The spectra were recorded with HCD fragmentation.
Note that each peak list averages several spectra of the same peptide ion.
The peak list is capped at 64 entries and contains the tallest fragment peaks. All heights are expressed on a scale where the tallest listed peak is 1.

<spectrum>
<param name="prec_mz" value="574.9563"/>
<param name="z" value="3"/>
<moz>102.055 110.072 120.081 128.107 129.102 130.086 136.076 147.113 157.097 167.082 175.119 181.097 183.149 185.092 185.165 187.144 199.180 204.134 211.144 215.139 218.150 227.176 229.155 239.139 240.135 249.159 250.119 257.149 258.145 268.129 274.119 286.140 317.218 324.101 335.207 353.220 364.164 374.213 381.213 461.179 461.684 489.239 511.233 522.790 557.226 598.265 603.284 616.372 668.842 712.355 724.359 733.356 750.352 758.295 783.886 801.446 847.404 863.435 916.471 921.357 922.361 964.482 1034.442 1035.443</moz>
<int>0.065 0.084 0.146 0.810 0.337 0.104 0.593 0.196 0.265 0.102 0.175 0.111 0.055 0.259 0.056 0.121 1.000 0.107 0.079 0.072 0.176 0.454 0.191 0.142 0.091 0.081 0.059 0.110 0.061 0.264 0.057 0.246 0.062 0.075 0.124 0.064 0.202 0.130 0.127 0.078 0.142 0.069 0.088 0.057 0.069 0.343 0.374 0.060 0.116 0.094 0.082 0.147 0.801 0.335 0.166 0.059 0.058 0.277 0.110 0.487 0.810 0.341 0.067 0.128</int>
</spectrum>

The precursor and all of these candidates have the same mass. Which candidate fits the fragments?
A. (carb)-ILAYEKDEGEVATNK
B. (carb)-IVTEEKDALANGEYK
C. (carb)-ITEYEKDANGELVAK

Candidate C: (carb)-ITEYEKDANGELVAK. Matches among the b and y ions: 5 for A, 3 for B and 12 for C.

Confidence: high, 99%
Assignments:
| m/z | ion |
|---|---|
| 102.055 | imm E |
| 129.102 | a(1) |
| 130.086 | y(1)-NH3 |
| 136.076 | imm Y |
| 147.113 | y(1) |
| 157.097 | b(1) |
| 218.150 | y(2) |
| 240.135 | b(2)-H2O |
| 258.145 | b(2) |
| 317.218 | y(3) |
| 489.239 | y(13) 3+ |
| 522.790 | y(10) 2+ |
| 616.372 | y(6) |
| 668.842 | y(12) 2+ |
| 724.359 | y(13)-H2O 2+ |
| 733.356 | y(13) 2+ |
| 783.886 | y(14) 2+ |
| 801.446 | y(8) |
| 916.471 | y(9) |